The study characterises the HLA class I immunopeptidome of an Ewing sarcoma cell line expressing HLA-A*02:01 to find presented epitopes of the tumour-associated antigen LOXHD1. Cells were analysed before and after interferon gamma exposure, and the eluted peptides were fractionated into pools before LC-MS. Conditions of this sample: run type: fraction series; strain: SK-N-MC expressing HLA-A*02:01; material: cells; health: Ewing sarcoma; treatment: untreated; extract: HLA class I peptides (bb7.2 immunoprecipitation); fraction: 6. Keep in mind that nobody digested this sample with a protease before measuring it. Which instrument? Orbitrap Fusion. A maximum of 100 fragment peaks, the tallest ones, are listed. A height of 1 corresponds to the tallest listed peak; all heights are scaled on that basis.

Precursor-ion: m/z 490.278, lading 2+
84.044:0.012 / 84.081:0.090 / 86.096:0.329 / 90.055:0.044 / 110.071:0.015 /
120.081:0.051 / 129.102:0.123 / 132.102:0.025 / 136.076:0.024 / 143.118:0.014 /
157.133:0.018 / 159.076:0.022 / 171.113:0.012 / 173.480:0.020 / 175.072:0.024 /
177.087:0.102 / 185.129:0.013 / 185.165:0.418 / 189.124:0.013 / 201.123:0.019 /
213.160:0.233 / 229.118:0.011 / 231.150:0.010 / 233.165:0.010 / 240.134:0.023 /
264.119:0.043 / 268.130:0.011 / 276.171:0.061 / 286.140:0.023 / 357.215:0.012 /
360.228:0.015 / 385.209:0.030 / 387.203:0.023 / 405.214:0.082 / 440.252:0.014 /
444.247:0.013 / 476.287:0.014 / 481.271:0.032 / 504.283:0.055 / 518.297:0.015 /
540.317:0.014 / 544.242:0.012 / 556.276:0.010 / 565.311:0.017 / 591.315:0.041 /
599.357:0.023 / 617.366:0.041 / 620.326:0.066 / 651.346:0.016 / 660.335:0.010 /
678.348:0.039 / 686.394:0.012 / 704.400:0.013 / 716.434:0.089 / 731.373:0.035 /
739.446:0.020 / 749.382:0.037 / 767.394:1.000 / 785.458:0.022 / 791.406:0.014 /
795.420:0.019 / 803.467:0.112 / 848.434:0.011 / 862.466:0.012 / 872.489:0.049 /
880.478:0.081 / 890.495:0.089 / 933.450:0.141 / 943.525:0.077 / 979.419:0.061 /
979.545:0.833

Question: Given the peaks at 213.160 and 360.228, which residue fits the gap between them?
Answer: The residue matching the gap of 147.068 is phenylalanine (F), residue mass 147.068.

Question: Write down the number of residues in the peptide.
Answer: Length: 9 residues.

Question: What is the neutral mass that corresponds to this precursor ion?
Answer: The m/z less the proton mass (1.00728), all multiplied by 2, is 978.541 Da.

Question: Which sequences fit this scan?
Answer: VIFKEVSSA
Reliability: 99%
Other contenders: none

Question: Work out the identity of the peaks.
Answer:
ion	m/z
y1	90.055
y2	177.087
y3	264.119
y6	620.326
y7	767.394
y8	880.478
b2	213.160
b3	360.228
b5	617.366
b6	716.434
b7	803.467
b8	890.495
y2-H2O	159.076
y7-H2O	749.382
y8-H2O	862.466
b5-H2O	599.357
b7-H2O	785.458
b8-H2O	872.489
a2	185.165
p-H2O++	481.271
p	979.545
int SS	175.072
int EV-CO	201.123
int EV	229.118
int FK	276.171
int KEV	357.215
int FKE-H2O	387.203
int FKE	405.214
int KEVS	444.247
int FKEV	504.283
int IFKE	518.297
Imm-E-H2O	84.044
Imm-K-NH3	84.081
Imm-L/I	86.096
Imm-F	120.081

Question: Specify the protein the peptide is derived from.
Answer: U1 small nuclear ribonucleoprotein A (SNRPA, P09012), residues 57 to 65.